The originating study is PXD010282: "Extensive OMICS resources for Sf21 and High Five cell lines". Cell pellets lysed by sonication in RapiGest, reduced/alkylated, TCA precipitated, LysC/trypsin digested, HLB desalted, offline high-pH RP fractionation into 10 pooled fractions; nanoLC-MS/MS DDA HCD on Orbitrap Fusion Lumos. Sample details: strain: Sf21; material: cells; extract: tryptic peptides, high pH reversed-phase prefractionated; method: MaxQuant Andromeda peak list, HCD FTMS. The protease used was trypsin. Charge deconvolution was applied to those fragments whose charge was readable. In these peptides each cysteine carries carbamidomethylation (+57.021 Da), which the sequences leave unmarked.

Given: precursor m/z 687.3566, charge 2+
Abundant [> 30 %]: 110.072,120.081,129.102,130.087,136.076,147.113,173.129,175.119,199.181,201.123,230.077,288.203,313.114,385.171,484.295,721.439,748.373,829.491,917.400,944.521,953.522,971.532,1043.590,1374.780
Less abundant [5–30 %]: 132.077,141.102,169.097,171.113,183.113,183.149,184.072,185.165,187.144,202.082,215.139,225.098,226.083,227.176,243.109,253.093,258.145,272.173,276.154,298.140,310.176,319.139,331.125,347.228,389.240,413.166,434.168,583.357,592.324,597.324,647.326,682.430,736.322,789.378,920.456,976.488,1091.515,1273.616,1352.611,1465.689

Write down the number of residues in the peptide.
12 residues in total.

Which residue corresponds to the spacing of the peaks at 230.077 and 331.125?
The difference is 101.048, which corresponds to threonine (T), residue mass 101.048.

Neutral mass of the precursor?
Applying (m/z − 1.00728) × 2 yields 1372.699 Da.

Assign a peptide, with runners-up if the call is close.
1. NDTVDFVVHSLK	99%

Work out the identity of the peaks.
110.072 -> H immonium; 120.081 -> F immonium; 129.102 -> y_1-H2O; 130.087 -> y_1-NH3; 147.113 -> y_1; 202.082 -> a_2; 230.077 -> b_2; 313.114 -> b_3-H2O; 331.125 -> b_3; 347.228 -> y_3; 413.166 -> b_4-NH3; 583.357 -> y_5; 682.430 -> y_6; 829.491 -> y_7; 944.521 -> y_8; 1043.590 -> y_9

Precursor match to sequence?
Theory gives m/z 687.3566; the error is then 0.0 ppm.